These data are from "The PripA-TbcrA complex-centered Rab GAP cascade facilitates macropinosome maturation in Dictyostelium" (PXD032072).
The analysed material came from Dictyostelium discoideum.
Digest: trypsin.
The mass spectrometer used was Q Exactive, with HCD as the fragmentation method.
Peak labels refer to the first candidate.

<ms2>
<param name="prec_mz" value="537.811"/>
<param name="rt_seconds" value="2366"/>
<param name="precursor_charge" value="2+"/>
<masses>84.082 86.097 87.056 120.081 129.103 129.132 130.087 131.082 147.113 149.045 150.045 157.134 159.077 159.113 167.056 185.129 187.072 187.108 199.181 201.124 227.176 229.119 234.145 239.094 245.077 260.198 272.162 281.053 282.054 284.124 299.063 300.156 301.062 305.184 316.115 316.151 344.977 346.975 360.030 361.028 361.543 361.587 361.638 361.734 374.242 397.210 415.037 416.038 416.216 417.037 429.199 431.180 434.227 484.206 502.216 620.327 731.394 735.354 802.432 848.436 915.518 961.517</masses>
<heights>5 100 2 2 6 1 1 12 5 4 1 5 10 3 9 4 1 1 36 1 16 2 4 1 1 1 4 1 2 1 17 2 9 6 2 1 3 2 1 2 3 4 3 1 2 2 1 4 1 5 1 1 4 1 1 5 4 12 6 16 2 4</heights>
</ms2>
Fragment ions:
  147.113 y_1 +K
  234.145 y_2 +S
  305.184 y_3 +A
  434.227 y_4 +E
  620.327 y_6 +SV
  735.354 y_7 +D
  848.436 y_8 +I
  961.517 y_9 +L
  227.176 b_2 +LL
  129.103 y_1-H2O
  130.087 y_1-NH3
  416.216 y_4-H2O
  199.181 a_2
  131.082 AS-CO internal
  159.077 AS internal
  159.113 SV-CO internal
  187.108 SV internal
  201.124 ID-CO internal
  229.119 ID internal
  300.156 VEA internal
  316.151 IDS internal
  431.180 DSVE internal
  84.082 imm(K-NH3)
  86.097 imm(L/I)
Peptide: LLIDSVEASK
Confidence: confident, 99%
Modifications: none
Calculated monoisotopic mass: 1073.5968 Da
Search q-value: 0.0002
Organism: Dictyostelium discoideum
Neutral mass: 1073.607 Da
Order not fixed by the main ion series: S5-V6